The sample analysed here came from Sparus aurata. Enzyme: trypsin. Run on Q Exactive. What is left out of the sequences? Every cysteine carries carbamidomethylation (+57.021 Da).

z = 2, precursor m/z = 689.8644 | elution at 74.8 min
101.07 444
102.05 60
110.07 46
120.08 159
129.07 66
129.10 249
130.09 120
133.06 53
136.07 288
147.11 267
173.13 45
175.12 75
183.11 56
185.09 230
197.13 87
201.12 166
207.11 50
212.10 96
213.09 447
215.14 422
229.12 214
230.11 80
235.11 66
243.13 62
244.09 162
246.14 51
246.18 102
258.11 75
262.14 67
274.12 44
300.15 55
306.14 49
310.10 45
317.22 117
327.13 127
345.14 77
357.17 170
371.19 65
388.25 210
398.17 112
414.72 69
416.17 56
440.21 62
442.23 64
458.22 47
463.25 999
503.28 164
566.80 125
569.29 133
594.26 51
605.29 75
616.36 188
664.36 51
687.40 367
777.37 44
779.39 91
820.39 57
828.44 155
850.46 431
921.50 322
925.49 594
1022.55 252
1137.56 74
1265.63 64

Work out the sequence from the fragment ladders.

From precursor m/z 689.8644 and charge 2+, the neutral mass comes to 1377.714 Da.

y-ion series, C-terminus onward, starting at 19.018 (water plus a proton):
y1 147.11: +128.09 = K
y2 246.18: +99.07 = V
y3 317.22: +71.04 = A
y4 388.25: +71.03 = A
y5 503.28: +115.03 = D
y6 616.36: +113.08 = L/I
y7 687.40: +71.04 = A
y8 850.46: +163.06 = Y
y9 921.50: +71.04 = A
y10 1022.55: +101.05 = T
y12 1265.63: +243.08 = a gap, perhaps D + Q, or E + N
Difference between MH+ and the last y ion: 113.09 = L/I

We read the b series from the N-terminus, starting from a proton (1.007):
b2 229.12: +228.11 = a gap, perhaps D + L/I, or E + V, or M + P
b3 357.17: +128.05 = Q
b4 458.22: +101.05 = T

The complement of y 1265.63 lies 115.02 from b 229.12: D

Assigned peptide IDQTAYALDAAVK, theoretical mass 1377.714 Da. The steps do not tell L from I, so the letters chosen there are not shown by the ladders.

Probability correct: 0.99
Assignments: 147.11 [y(1)], 246.18 [y(2)], 317.22 [y(3)], 388.25 [y(4)], 503.28 [y(5)], 616.36 [y(6)], 687.40 [y(7)], 850.46 [y(8)], 921.50 [y(9)], 1022.55 [y(10)], 1265.63 [y(12)], 229.12 [b(2)], 357.17 [b(3)], 458.22 [b(4)], 129.10 [y(1)-H2O], 130.09 [y(1)-NH3], 566.80 [y(11)-H2O++], 440.21 [b(4)-H2O], 201.12 [a(2)], 258.11 [internal DAA], 300.15 [internal ALD], 306.14 [internal AYA], 327.13 [internal DQT-H2O], 345.14 [internal DQT], 371.19 [internal ALDA], 416.17 [internal DQTA], 101.07 [immonium Q], 136.07 [immonium Y]